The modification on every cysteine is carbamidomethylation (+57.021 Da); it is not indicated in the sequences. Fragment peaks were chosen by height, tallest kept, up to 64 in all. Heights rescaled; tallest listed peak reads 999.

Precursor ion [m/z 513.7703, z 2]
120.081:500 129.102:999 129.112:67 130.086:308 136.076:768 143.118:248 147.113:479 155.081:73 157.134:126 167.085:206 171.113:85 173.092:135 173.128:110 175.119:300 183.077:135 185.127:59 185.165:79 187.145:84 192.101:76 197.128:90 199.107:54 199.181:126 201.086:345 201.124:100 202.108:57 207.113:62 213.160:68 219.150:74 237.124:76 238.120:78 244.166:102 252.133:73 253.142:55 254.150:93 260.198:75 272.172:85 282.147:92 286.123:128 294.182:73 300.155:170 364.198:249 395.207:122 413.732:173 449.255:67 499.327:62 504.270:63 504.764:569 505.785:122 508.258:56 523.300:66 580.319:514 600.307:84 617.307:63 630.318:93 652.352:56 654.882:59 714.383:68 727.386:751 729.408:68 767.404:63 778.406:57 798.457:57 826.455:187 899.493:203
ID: EAVFGKYGR, probability 0.99
Modifications: none
Chemical formula: C47H71N13O13
Explained intensity: 51%
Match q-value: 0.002
Peptide ends: one end was not made by the enzyme
Stretches of unproven order: Y7-G8
Annotation: 120.081 is Imm-F; 129.112 is Imm-R; 136.076 is Imm-Y; 143.118 is int. AV-CO; 171.113 is int. AV; 173.092 is a2+; 175.119 is y1+; 183.077 is b2-H2O+; 201.086 is b2+; 282.147 is b3-H2O+; 300.155 is b3+; 364.198 is y6++; 395.207 is y3+; 413.732 is y7++; 449.255 is y8++; 504.764 is parent-H2O++; 523.300 is y4+; 580.319 is y5+; 727.386 is y6+; 826.455 is y7+

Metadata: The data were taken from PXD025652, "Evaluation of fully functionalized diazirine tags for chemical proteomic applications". Organism(s): Homo sapiens. The peptides come from proteins digested with trypsin. Mass spectrometer Orbitrap Fusion Lumos, fragmentation HCD.